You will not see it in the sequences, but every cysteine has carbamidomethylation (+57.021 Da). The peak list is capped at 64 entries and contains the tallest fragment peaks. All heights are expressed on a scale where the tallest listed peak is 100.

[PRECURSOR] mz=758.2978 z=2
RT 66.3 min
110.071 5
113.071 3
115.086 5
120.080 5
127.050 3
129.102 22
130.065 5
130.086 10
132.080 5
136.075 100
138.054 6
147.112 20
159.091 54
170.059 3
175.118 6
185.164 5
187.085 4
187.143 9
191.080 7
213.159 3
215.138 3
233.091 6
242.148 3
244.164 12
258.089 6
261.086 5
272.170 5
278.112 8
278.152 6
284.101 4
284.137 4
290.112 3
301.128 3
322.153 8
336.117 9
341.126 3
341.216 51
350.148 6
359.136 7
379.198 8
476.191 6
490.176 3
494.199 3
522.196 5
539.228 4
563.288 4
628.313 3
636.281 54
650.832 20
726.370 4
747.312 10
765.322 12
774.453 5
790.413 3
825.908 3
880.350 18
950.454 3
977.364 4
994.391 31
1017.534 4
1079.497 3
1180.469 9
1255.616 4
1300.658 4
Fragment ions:
136.075 imm. Y
159.091 imm. W
636.281 y5
994.391 y8
129.102 y1-H2O
147.112 y1
880.350 y7
765.322 y6
747.312 y6-H2O
130.086 y1-NH3
1180.469 y9
336.117 b3
379.198 y3
322.153 internal YW-CO
359.136 internal PCT
350.148 internal YW
278.152 y2
258.089 internal PC
522.196 b4
539.228 y4
977.364 b8
494.199 a4
301.128 internal WN
490.176 internal PCTM
341.126 internal PCT-H2O
Peptide matches: {"GDYWNDEPCTMK": "secure, 99%"}
Elemental formula: C64H90N16O23S2
Backbone bonds with an ion: 9 of 11
Taxon: Sparus aurata
Neutral mass: 1514.581 Da
Order not fixed by the main ion series: G1-Y3

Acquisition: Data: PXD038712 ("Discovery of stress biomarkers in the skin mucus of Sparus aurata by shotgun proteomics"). Source species: Sparus aurata. Recorded for this sample: material: skin mucus; treatment: hypoxia. Enzyme used for proteolysis: trypsin. These spectra were measured on Q Exactive.